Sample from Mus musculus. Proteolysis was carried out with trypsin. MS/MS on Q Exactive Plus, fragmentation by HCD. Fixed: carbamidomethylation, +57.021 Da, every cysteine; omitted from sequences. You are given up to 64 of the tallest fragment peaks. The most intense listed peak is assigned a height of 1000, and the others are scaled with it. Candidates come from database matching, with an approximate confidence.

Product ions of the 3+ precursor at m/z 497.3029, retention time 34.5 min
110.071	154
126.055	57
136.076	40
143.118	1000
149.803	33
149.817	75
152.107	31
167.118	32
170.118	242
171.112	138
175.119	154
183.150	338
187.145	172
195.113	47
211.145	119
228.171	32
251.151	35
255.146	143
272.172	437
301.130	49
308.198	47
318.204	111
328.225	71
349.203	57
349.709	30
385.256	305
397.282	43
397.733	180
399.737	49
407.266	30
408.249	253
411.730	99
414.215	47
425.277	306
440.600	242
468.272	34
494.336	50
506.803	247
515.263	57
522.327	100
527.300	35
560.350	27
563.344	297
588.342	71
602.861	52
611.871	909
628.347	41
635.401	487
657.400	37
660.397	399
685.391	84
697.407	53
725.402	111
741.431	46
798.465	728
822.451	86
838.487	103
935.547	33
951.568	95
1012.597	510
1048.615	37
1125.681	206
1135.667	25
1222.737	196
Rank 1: GLPPLK[+86.0368]YHLLPR - strong
PTMs: hydroxyisobutyrylation on K6
Formula: C72H116N18O16
Mass error: +3.5 ppm
Explained intensity: 85%
Protein: 1-acyl-sn-glycerol-3-phosphate acyltransferase gamma (Agpat3, Q9D517)
Protein's organism: Mus musculus
Observed mass: 1488.887 Da
Ion assignments:
ion	m/z
y(1) +R	175.12
y(2) +P	272.17
y(3) +L	385.26
y(5) +HL	635.40
y(5) 2+	318.20
y(6) +Y	798.47
y(6) 2+	399.74
y(7) +K[+86.0368]	1012.60
y(7) 2+	506.80
y(8) +L	1125.68
y(8) 2+	563.34
y(9) +P	1222.74
y(9) 2+	611.87
y(9) 3+	408.25
y(10) 2+ +P	660.40
y(10) 3+	440.60
b(2) +GL	171.11
y(2)-NH3	255.15
a(2)	143.12
internal-PP-CO	167.12
internal-LP-CO	183.15
internal-PP	195.11
internal-LP	211.15
internal-HL	251.15
internal-YH	301.13
internal-LPP	308.20
internal-LK[+86.0368]	328.23
internal-YHL	414.22
internal-PLK[+86.0368]	425.28
internal-K[+86.0368]YH	515.26
internal-PPLK[+86.0368]	522.33
internal-YHLL	527.30
internal-PLK[+86.0368]Y	588.34
internal-LK[+86.0368]YH	628.35
internal-PPLK[+86.0368]Y	685.39
internal-PLK[+86.0368]YH	725.40
internal-PPLK[+86.0368]YH	822.45
internal-PLK[+86.0368]YHL	838.49
Imm-H	110.07
Imm-Y	136.08